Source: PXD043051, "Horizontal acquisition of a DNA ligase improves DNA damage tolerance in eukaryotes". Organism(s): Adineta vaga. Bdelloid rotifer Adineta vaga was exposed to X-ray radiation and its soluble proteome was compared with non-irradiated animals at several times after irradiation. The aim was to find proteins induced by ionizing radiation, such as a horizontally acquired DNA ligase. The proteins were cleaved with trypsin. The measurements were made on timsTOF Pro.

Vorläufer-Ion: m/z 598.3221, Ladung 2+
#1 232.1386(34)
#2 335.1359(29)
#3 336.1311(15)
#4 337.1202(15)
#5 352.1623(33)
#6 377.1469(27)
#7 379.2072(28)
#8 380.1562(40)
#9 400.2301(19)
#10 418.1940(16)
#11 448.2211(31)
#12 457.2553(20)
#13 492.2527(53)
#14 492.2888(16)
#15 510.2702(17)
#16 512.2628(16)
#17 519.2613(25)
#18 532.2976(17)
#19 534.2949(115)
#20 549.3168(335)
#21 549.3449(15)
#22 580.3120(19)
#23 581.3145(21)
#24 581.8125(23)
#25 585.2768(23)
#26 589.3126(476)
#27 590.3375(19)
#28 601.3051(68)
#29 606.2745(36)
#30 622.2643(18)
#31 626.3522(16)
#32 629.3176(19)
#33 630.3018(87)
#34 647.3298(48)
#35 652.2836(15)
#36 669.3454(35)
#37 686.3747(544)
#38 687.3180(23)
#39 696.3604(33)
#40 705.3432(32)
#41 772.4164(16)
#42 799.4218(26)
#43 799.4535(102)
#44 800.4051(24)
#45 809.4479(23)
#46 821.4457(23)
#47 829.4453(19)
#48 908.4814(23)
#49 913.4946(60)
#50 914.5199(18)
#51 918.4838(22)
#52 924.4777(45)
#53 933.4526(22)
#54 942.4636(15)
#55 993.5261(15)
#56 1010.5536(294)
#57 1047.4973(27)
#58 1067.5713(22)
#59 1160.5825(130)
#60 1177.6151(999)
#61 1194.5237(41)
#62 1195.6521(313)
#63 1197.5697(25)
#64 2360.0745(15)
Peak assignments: y2 +GR at 232.1386; y3 +F at 379.2072; y4 +L at 492.2888; y5 +G at 549.3168; y6 +H at 686.3747; y7 +L at 799.4535; y7(2+) at 400.2301; y8 +N at 913.4946; y8(2+) at 457.2553; y9 +P at 1010.5536; y10 +G at 1067.5713; y10(2+) at 534.2949; b5 at 510.2702; b6 +H at 647.3298; y5-17 at 532.2976; y6-17 at 669.3454; y9-17 at 993.5261; b4-17 at 380.1562; b5-18 at 492.2527; b6-18 at 629.3176; b6-17 at 630.3018; b7-17 at 687.3180; b8-18 at 799.4218; b8-17 at 800.4051; precursor-18(2+) at 589.3126
Best candidate: QGPNLHGLFGR
How sure: confident
Could also be: nothing close
Mods: none | Precursor error: +3.2 ppm | Explained intensity: 52% | Backbone bonds with an ion: 9 of 10 | Order not shown by the fragments: G10-R11